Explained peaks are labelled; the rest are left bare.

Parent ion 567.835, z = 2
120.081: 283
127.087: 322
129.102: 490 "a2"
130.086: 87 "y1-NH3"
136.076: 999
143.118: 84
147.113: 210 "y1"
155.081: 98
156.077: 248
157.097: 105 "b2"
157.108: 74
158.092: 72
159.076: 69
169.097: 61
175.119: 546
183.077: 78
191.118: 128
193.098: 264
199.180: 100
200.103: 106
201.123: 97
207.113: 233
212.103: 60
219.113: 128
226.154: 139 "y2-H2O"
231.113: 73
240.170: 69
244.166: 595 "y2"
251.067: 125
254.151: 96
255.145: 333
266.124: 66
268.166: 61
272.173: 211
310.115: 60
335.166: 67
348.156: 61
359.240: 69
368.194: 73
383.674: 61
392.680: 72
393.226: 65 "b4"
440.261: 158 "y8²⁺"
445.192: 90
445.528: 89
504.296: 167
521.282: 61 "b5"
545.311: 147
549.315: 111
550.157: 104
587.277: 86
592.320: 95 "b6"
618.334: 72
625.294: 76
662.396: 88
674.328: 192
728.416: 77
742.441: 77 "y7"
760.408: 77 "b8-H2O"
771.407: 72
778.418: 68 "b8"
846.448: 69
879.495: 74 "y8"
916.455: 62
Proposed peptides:
1. GVVHQAVSLPK (almost certain)
Modified residues: none
Chemical formula: C51H87N15O14
Theoretical neutral mass: 1133.6557 Da
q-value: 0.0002
Precursor neutral mass: 1133.655 Da

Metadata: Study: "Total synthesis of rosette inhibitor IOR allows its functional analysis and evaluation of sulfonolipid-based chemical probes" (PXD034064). Digestion was done with trypsin.